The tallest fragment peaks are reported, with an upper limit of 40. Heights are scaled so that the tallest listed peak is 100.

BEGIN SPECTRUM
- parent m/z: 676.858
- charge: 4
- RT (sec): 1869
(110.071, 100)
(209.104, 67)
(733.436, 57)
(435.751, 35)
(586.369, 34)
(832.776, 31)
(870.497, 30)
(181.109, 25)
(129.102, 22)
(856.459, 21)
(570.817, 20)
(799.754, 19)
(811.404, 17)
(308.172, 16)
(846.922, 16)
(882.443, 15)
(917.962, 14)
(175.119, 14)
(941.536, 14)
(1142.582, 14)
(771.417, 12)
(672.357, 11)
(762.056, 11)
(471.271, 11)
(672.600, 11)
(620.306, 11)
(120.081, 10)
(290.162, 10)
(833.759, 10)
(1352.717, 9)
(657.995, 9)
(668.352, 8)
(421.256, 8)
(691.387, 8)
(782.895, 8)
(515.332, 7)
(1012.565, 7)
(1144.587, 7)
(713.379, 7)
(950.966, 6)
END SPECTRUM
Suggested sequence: HAVITMVTRDDLPDGAAAHFAQVIR (high)
Mods: none
Elemental formula: C118H190N36O35S
Explained intensity: 88%
Bonds covered: 14 of 24
Species: Akkermansia muciniphila
Neutral mass: 2703.403 Da
Ion assignments: 110.071 = Imm-H, 209.104 = b_2, 733.436 = y_6, 435.751 = y_7^2, 586.369 = y_5, 832.776 = y_23^3, 870.497 = y_7, 181.109 = a_2, 856.459 = y_24^3, 570.817 = y_11^2, 799.754 = y_22^3, 811.404 = b_15^2, 308.172 = b_3, 846.922 = b_16^2, 882.443 = b_17^2, 917.962 = b_18^2, 175.119 = y_1, 941.536 = y_8, 1142.582 = y_21^2, 672.357 = prec-H2O^4, 762.056 = y_21^3, 471.271 = y_8^2, 672.600 = prec-NH3^4, 620.306 = b_11^2, 120.081 = Imm-F, 290.162 = b_3-H2O, 657.995 = b_19^3, 421.256 = b_4, 782.895 = b_14^2, 515.332 = y_4, 1012.565 = y_9

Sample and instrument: Species sampled: Akkermansia muciniphila ATCC BAA-835. Experimental condition: strain: MucT (ATCC BAA-835); material: cells; medium: basal medium; treatment: vehicle control; time: 12 h. Protein cleavage by trypsin. Instrument = Orbitrap Exploris 480; fragmentation = HCD.